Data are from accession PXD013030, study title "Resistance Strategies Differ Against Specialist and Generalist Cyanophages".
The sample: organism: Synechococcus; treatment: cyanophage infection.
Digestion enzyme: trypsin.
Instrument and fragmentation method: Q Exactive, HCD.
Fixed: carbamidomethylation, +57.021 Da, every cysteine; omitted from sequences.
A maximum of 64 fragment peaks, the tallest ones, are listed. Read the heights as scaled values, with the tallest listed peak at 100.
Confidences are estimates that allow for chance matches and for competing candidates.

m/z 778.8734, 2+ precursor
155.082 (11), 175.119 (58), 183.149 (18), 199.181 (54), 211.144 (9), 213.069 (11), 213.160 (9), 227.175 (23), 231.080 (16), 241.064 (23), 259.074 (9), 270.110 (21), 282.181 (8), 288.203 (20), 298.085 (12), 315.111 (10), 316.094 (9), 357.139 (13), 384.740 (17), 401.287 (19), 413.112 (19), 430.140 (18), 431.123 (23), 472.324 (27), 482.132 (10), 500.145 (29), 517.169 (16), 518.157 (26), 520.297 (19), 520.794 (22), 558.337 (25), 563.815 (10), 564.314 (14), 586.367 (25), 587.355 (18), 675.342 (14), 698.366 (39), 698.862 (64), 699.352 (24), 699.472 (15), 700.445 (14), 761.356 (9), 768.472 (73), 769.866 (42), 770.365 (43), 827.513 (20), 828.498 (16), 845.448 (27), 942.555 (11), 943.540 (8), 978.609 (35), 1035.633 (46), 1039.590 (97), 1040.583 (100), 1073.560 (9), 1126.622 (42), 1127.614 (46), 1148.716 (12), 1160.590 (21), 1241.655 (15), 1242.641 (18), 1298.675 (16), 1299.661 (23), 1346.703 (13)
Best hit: CPGDSPDQLN[Deamidated]ALIR, 95%
Chemical formula: C64H105N19O24S | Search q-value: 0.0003 | Order not fixed by the main ion series: none
Labelled peaks:
y1: 175.119
int. PGD: 270.110
y2: 288.203
b3: 315.111
y3: 401.287
b4: 430.140
y4: 472.324
b5: 517.169
y9++: 520.794
y10++: 564.314
y5: 587.355
y13++: 698.862
y6: 700.445
prec-H2O++: 769.866
prec-NH3++: 770.365
y7: 828.498
y8: 943.540
y9: 1040.583
y10: 1127.614
y11: 1242.641
y12: 1299.661